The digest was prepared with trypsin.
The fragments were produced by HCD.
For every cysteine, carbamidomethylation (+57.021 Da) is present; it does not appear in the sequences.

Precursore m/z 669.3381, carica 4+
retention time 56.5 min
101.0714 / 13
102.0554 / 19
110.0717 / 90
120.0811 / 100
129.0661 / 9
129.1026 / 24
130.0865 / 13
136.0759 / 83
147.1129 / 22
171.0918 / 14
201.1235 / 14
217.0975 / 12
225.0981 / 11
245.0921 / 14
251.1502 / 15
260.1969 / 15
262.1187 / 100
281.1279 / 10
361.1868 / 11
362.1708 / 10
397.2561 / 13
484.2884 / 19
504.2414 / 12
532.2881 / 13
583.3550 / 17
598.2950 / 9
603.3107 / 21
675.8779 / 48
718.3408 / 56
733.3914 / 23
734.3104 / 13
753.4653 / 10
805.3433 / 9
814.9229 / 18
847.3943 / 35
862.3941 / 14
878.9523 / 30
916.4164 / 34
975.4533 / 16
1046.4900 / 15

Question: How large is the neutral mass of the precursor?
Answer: First m/z − 1.00728, then × 4: 2673.323 Da.

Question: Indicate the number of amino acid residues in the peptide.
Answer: It contains 25 residues.

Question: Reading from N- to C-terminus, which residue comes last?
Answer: Lysine (K)

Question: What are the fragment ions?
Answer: 101.0714 = AG-CO internal, 102.0554 = immonium E, 110.0717 = immonium H, 120.0811 = immonium F, 129.0661 = AG internal, 129.1026 = y(1)-H2O+, 130.0865 = y(1)-NH3+, 136.0759 = immonium Y, 147.1129 = y(1)+, 225.0981 = SH internal, 251.1502 = HL internal, 260.1969 = y(2)+, 397.2561 = y(3)+, 484.2884 = y(4)+, 532.2881 = b(4)+, 583.3550 = y(5)+, 598.2950 = PRTADG internal, 675.8779 = y(13)++, 733.3914 = y(14)++, 753.4653 = y(7)+, 814.9229 = y(15)++, 847.3943 = b(7)+, 878.9523 = y(17)++, 975.4533 = b(9)+, 1046.4900 = b(10)+

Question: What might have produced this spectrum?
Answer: IFRDGEEAGAYDGPRTADGIVSHLK [0.99]

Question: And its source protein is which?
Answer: Protein disulfide-isomerase A3 (Pdia3, P27773), residues 105 to 129.